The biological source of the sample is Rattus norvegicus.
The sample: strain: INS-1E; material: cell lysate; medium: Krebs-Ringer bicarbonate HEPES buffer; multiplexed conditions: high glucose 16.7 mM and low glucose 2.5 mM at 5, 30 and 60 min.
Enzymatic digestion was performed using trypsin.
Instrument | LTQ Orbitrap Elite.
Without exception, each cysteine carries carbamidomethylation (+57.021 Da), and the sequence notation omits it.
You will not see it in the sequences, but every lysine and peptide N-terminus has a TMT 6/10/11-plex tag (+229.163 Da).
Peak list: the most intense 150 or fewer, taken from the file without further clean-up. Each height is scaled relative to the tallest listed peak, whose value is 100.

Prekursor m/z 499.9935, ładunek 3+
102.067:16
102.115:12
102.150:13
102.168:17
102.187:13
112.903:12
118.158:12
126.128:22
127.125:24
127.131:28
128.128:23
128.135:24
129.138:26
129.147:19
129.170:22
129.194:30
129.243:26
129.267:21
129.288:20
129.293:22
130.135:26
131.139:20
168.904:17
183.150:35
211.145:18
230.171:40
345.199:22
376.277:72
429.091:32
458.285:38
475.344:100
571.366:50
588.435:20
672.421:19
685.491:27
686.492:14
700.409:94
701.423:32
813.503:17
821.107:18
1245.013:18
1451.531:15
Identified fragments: 376.277 y1 +K, 475.344 y2 +V, 588.435 y3 +I, 685.491 y4 +P, 345.199 b1 +D, 458.285 b2 +L, 571.366 b3 +L, 700.409 b4 +E, 813.503 b5 +L, 672.421 a4, 183.150 int. LP-CO, 211.145 int. LP, 230.171 intact tag, 126.128 tag reporter, 127.125 tag reporter, 127.131 tag reporter, 128.128 tag reporter, 128.135 tag reporter, 129.138 tag reporter, 130.135 tag reporter, 131.139 tag reporter, 686.492 y4 M+1
Possible identities:
1. DLLELPIVK (confident)
PTMs: only the fixed ones; Calculated monoisotopic mass: 1496.9584 Da; Precursor error: +0.2 ppm; Matched intensity: 66%; Backbone bonds with an ion: 8 of 8; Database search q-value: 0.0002; Source protein: Nuclear pore complex protein Nup98-Nup96 (Nup98, P49793); Position in protein: 1258-1266; Organism: Rattus norvegicus; Neutral mass: 1496.959 Da; Residues the ladder does not order: none